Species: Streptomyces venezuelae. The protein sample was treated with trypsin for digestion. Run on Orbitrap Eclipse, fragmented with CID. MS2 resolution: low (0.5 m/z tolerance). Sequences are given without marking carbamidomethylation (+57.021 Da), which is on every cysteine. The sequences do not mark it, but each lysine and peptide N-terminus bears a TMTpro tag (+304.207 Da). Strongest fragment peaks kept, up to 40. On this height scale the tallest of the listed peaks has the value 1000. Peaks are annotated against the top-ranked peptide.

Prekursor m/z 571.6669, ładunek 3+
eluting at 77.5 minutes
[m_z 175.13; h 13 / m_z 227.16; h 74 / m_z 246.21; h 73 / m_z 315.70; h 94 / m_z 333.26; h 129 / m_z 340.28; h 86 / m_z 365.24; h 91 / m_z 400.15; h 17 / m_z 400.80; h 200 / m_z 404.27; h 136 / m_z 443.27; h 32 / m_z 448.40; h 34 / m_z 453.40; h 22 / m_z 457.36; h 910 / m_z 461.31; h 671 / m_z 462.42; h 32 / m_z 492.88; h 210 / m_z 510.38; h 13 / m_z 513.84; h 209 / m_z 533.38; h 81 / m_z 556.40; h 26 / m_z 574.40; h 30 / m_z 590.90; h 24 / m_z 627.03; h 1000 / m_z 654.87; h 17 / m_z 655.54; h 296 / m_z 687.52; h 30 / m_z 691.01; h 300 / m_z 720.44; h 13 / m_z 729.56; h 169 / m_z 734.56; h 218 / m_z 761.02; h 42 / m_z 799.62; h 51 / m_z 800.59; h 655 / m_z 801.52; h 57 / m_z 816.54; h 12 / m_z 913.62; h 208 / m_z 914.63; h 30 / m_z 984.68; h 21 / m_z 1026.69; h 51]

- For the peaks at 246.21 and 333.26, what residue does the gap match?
  Subtraction gives 87.05, which matches the residue mass of serine (S) (87.03).

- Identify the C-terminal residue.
  R = arginine.

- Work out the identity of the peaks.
  175.13: y1 +R
246.21: y2 +A
333.26: y3 +S
404.27: y4 +A
461.31: y5 +G
574.40: y6 +L
687.52: y7 +L
816.54: y8 +E
913.62: y9 +P
457.36: y9++
984.68: y10 +A
492.88: y10++
590.90: y12++ +PV
533.38: b2 +EV
315.70: b3++ +P
729.56: b4 +V
365.24: b4++
800.59: b5 +A
1026.69: b7 +PE
513.84: b7++
627.03: b9++ +LL
655.54: b10++ +G
691.01: b11++ +A
734.56: b12++ +S
443.27: y5-H2O
556.40: y6-H2O
448.40: y9-H2O++
761.02: b13-H2O++
462.42: y5 iso1
801.52: b5 iso1
914.63: y9 iso1

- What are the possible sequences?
  EVPVAPELLGASAR (very high)